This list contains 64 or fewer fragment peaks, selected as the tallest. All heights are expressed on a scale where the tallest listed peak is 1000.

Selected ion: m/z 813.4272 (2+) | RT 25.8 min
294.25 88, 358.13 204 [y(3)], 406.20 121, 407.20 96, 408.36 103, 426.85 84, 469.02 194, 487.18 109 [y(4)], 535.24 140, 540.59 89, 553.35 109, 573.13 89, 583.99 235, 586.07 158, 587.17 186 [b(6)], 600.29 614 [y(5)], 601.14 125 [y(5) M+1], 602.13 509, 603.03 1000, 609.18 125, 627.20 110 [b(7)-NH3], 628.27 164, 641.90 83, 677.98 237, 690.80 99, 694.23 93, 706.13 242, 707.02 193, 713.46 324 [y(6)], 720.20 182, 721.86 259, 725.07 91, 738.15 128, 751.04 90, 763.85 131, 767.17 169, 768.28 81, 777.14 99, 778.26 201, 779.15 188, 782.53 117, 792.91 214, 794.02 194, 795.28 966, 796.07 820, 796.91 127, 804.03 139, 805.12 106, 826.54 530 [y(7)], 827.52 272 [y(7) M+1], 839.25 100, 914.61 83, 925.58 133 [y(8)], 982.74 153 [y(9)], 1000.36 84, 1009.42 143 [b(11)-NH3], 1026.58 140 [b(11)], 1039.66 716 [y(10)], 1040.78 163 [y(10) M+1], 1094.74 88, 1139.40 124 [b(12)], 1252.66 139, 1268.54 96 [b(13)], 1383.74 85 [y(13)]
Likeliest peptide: ANGSEQGGVLLLENPK, 99%
Mods: none | Calculated mass: 1624.8420 Da | Precursor mass error: -1.4 ppm | Share of listed intensity explained: 32% | Cleavages seen: 9 of 15 | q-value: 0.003 | Protein match: Isoleucine--tRNA ligase, cytoplasmic (IARS1, P41252) | Taxon: Homo sapiens | Neutral mass: 1624.840 Da | Cleavage: one end was not made by the enzyme | Order not fixed by the main ion series: A1-G3, S4-Q6, N14-K16

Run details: The analysed material came from Homo sapiens. Sample details: strain: HEK293T; material: cells; extract: anti-Flag affinity purification eluate, in-gel tryptic digest. The protein sample was treated with trypsin for digestion. Which instrument and fragmentation? Orbitrap Fusion Lumos and CID. Fragment masses are of low resolution, good to about 0.5 m/z.